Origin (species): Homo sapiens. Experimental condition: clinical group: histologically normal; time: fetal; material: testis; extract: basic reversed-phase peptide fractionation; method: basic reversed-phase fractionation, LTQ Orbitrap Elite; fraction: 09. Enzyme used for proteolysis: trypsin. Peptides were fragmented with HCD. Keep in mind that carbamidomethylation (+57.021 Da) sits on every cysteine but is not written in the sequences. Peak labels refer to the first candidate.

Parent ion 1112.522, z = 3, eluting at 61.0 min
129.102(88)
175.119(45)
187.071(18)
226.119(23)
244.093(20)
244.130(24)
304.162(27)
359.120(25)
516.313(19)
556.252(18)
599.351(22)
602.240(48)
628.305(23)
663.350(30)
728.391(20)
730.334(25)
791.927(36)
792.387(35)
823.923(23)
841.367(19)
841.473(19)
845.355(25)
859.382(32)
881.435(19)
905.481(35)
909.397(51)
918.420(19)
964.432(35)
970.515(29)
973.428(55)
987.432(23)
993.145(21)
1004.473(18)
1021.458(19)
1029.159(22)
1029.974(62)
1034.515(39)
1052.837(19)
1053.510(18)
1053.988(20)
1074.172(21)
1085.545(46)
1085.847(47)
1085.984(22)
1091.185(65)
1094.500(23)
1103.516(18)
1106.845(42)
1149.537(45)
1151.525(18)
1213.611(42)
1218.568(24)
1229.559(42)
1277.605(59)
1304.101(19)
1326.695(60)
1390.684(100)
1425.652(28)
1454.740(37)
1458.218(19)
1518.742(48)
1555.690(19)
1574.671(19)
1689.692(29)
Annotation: 175.119 -> y1, 304.162 -> y2, 516.313 -> y4, 663.350 -> y5, 792.387 -> y6, 905.481 -> y7, 1034.515 -> y8, 1149.537 -> y9, 1277.605 -> y10, 1390.684 -> y11, 1518.742 -> y12, 823.923 -> y13²⁺, 881.435 -> y14²⁺, 1053.988 -> y17²⁺, 1074.172 -> y27³⁺, 187.071 -> b2, 244.093 -> b3, 359.120 -> b4, 602.240 -> b6, 730.334 -> b7, 859.382 -> b8, 987.432 -> b9, 1229.559 -> b11, 1574.671 -> b14, 1689.692 -> b15, 845.355 -> b15²⁺, 909.397 -> b16²⁺, 973.428 -> b17²⁺, 1029.974 -> b18²⁺, 1151.525 -> b20²⁺, 599.351 -> y5-CH4SO, 728.391 -> y6-CH4SO, 841.473 -> y7-CH4SO, 970.515 -> y8-CH4SO, 1085.545 -> y9-CH4SO, 1326.695 -> y11-CH4SO, 1454.740 -> y12-CH4SO, 791.927 -> y13-CH4SO²⁺, 841.367 -> b8-H2O, 964.432 -> b17-H2O²⁺, 1021.458 -> b18-NH3²⁺, 1091.185 -> parent-CH4SO³⁺, 1106.845 -> parent-NH3³⁺, 244.130 -> internal-DK
Sequences that fit:
1) DAGDKDKEQELSEEDKQLQDELEM[Oxidation]LVER - firm
Modified residues: oxidation on M24 | Molecular formula: C136H223N37O58S | Theoretical neutral mass: 3334.5358 Da | Source protein: 26S proteasome non-ATPase regulatory subunit 2 (PSMD2, Q13200) | Location: 35-62 | Measured neutral mass: 3334.544 Da